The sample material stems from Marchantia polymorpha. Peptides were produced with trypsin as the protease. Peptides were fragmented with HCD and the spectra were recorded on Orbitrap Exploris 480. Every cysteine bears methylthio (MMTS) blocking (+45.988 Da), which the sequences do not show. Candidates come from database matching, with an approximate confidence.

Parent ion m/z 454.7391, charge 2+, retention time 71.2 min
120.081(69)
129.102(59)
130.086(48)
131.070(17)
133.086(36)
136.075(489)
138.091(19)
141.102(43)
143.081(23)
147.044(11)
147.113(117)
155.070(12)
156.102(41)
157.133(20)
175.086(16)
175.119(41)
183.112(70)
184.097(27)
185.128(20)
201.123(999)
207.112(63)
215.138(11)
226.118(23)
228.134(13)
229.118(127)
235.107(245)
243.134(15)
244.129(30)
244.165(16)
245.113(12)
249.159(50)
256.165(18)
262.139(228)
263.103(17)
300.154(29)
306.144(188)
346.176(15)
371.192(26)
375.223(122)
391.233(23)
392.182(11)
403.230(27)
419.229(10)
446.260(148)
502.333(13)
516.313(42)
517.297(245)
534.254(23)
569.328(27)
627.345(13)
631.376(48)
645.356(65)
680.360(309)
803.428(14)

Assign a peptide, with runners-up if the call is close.
  DLYAALDK (99%)

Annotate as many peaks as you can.
201.123 a2, 136.075 imm. Y, 680.360 y6, 517.297 y5, 235.107 internal-YA, 262.139 y2, 306.144 internal-YAA, 446.260 y4, 229.118 b2, 375.223 y3, 147.113 y1, 207.112 internal-YA-28, 129.102 y1-18, 130.086 y1-17, 244.129 y2-18, 300.154 internal-ALD, 371.192 internal-AALD, 143.081 internal-AA, 534.254 b5, 185.128 internal-AL, 157.133 internal-AL-28, 256.165 internal-AAL, 245.113 y2-17, 392.182 b3, 419.229 internal-LYAA